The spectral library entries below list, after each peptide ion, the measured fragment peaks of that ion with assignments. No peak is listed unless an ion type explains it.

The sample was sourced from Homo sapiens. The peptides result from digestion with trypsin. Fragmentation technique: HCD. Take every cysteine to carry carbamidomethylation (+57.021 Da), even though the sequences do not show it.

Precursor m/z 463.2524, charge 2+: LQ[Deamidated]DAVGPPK
127.087	72	internal-GP-CO
129.103	239	y1-H2O+
130.087	120	y1-NH3+
143.118	25	internal-AV-CO
147.113	145	y1+
155.082	82	internal-GP
157.097	22	internal-VG
159.077	71	internal-DA-CO
171.113	22	internal-AV
187.072	68	internal-DA
215.139	709	a2+
217.082	12	internal-Q[Deamidated]D-CO
225.124	28	b2-H2O+
226.155	44	y2-H2O+
243.134	274	b2+
244.166	149	y2+
245.077	45	internal-Q[Deamidated]D
249.160	45	y5++
252.134	23	internal-GPP
316.114	34	internal-Q[Deamidated]DA
323.208	47	y3-H2O+
325.188	27	internal-AVGP
341.219	430	y3+
343.161	25	internal-DAVG
358.161	116	b3+
380.229	25	y4-H2O+
398.240	598	y4+
429.198	34	b4+
497.309	152	y5+
568.346	223	y6+
683.373	999	y7+
794.408	122	y8-H2O+
812.417	474	y8+
P(correct): 90%
Competing matches: IQ[Deamidated]DAVGPPK [5%]

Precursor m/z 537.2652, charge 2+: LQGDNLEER
175.119	102	y1+
214.156	18	a2+
225.124	130	b2-NH3+
230.078	18	internal-DN
242.150	191	b2+
287.100	23	internal-GDN
287.135	10	y2-NH3+
304.162	157	y2+
415.195	30	y3-H2O+
433.205	119	y3+
471.718	198	y8-H2O++
511.221	43	b5-NH3+
546.287	65	y4+
643.307	22	y5-NH3+
660.333	217	y5+
775.360	58	y6+
832.380	999	y7+
943.411	186	y8-NH3+
960.436	80	y8+
P(correct): 99%

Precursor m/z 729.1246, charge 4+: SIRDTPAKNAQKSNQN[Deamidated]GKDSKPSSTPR
173.128	30	a2+
175.119	26	y1+
216.134	74	internal-KS
272.172	21	y2+
322.671	98	y6++
357.225	28	b3+
386.720	26	y7++
430.234	131	y8++
460.255	21	y4+
472.250	76	b4+
483.263	32	b9-H2O++
483.759	28	b9-NH3++
487.748	55	y9++
492.269	59	b9++
527.784	39	b10++
547.284	50	y5+
551.795	35	y10++
573.300	64	b5+
580.307	312	y11++
583.304	32	b11-NH3++
591.812	26	b11++
592.315	35	b11++ 13C
628.815	24	y12-H2O++
637.818	56	y12++
644.335	999	y6+
647.341	69	b18+++
655.862	144	b12++
682.336	74	y19+++
685.679	105	b19+++
693.338	33	y13-NH3++
699.375	23	b13++
701.839	19	y13++
714.688	56	b20+++
724.622	293	parent-H2O++++
724.870	682	parent-NH3++++
725.122	551	parent-NH3++++ 13C
741.386	147	b7+
757.387	545	b21+++
758.868	30	y14++
772.427	33	y7+
793.380	28	y15-H2O++
793.882	35	y15-NH3++
802.387	139	y15++
820.430	78	b15++
841.455	32	y8-H2O+
859.464	123	y8+
866.434	103	y16++
869.480	120	b8+
877.942	215	b16++
906.463	46	b17++
921.460	22	y17-H2O++
921.952	31	y17-NH3++
930.458	42	y17++
957.474	23	y9-NH3+
965.985	53	y18++
970.502	46	b18++
974.488	90	y9+
983.524	32	b9+
1019.010	34	b19-H2O++
1023.005	43	y19++
1028.013	109	b19++
1054.547	31	b10+
1071.523	27	b20++
1135.573	21	b21++
1159.600	35	y11+
P(correct): 99%